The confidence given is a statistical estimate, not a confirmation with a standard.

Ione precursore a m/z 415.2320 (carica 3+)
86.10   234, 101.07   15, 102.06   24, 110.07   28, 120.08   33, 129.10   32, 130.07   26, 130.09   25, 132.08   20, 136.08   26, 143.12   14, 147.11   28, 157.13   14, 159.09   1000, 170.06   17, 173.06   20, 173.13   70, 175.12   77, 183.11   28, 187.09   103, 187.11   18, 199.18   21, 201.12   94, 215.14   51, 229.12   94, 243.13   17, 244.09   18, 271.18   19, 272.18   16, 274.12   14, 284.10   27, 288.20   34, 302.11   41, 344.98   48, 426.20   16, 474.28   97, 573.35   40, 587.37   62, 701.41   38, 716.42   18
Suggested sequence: TVDGAVGAVWLR (high)
Calculated monoisotopic mass: 1242.6721 Da
Precursor mass error: +1.7 ppm
Intensity explained: 68%
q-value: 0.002
From protein: Dihydrolipoyllysine-residue acetyltransferase component of pyruvate dehydrogenase complex, mitochondrial (dlat-1, Q19749)
Precursor neutral mass: 1242.674 Da
Stretches of unproven order: T1-V2, D3-V6, G7-A8
Interpreted peaks:
86.10   234 immonium L/I, 101.07   15 n/a, 102.06   24 n/a, 110.07   28 n/a, 120.08   33 n/a, 129.10   32 n/a, 130.07   26 n/a, 130.09   25 n/a, 132.08   20 n/a, 136.08   26 n/a, 143.12   14 n/a, 147.11   28 n/a, 157.13   14 n/a, 159.09   1000 immonium W, 170.06   17 n/a, 173.06   20 int(DG), 173.13   70 a2, 175.12   77 y1, 183.11   28 b2-H2O, 187.09   103 n/a, 187.11   18 n/a, 199.18   21 n/a, 201.12   94 b2, 215.14   51 n/a, 229.12   94 n/a, 243.13   17 n/a, 244.09   18 int(DGA), 271.18   19 y2-NH3, 272.18   16 n/a, 274.12   14 n/a, 284.10   27 n/a, 288.20   34 y2, 302.11   41 n/a, 344.98   48 n/a, 426.20   16 b5-H2O, 474.28   97 y3, 573.35   40 y4, 587.37   62 n/a, 701.41   38 y6, 716.42   18 n/a

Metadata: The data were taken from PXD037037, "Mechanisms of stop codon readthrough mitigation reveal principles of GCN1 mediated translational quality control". Species in the dataset: Caenorhabditis elegans and Homo sapiens. The proteins were cleaved with trypsin. Acquired on Q Exactive HF with HCD.